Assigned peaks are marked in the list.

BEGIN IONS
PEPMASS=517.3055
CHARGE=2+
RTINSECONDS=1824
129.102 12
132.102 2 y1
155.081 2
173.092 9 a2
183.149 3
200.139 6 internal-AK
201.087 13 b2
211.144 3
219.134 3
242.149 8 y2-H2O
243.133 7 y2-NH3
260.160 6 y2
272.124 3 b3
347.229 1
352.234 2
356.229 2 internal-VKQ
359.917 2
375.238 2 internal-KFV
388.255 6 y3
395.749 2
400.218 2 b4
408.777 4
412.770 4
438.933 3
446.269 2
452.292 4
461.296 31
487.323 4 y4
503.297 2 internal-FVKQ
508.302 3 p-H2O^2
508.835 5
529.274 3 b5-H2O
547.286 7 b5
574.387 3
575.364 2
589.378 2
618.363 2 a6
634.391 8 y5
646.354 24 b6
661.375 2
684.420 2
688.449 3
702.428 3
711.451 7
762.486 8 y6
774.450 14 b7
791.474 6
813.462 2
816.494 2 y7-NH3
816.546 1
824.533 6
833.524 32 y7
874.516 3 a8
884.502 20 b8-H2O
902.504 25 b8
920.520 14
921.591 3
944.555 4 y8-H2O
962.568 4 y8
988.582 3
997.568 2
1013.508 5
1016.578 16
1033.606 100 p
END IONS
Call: AEAKFVKQL 99%
Elemental formula: C48H80N12O13 | Mass error: -0.3 ppm | From protein: 5'-deoxynucleotidase HDDC2 (HDDC2, Q7Z4H3) | Protein positions: 134-142 | Protein's organism: Homo sapiens | Stretches of unproven order: none
Probable second peptide in the scan: LPLHKVKSL, 2+, precursor 517.84. Ions: b2 211.14, y2 219.13, y3 347.23, y5 574.39, b5 589.38, b6 688.45, y6 711.45, b7 816.55, y7 824.53, y8 921.59

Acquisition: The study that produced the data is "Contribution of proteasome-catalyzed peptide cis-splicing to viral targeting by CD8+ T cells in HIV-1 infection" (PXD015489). Biological source: Homo sapiens. Cells lysed, HLA-I complexes immunoprecipitated with W6/32, peptides acid-eluted, RP-HPLC fractionated (odd/even pools without beta2-microglobulin), label-free LC-MS/MS on Orbitrap Fusion Lumos with de novo sequencing. Experimental condition: strain: C8166; material: T cell line cells; treatment: HIV-1 IIIB infection; extract: HLA class I-bound peptides (W6/32 immunoprecipitation). There was no protease digestion in this experiment. Tandem mass spectra were obtained on Orbitrap Fusion Lumos.